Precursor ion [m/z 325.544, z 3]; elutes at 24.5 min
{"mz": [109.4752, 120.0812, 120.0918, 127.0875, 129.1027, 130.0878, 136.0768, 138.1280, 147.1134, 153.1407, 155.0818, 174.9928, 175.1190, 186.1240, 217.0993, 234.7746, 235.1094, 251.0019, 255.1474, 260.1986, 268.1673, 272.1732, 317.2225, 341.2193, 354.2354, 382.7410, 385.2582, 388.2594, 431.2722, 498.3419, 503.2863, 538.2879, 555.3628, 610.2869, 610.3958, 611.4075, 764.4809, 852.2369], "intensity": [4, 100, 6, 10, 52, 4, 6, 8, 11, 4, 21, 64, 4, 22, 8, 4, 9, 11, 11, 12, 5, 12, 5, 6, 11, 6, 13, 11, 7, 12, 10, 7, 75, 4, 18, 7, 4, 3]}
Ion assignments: y1+ = 175.1190, y2+ = 272.1732, y3+ = 385.2582, y6++ = 354.2354, y7+ = 764.4809, y7++ = 382.7410, y8++ = 431.2722, b3+ = 268.1673, y2-NH3+ = 255.1474
First choice: IPGPPKLPR (near certain)
Mods: none; Matched intensity: 12%; Bonds covered: 6 of 8; Neutral mass: 973.610 Da

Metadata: Source organism: Saccharomyces cerevisiae. Experimental condition: material: mitochondria; genotype: wild type; method: Orbitrap Exploris 480, DDA positive mode. Proteins were cut into peptides with trypsin. For these spectra the fragmentation method was HCD.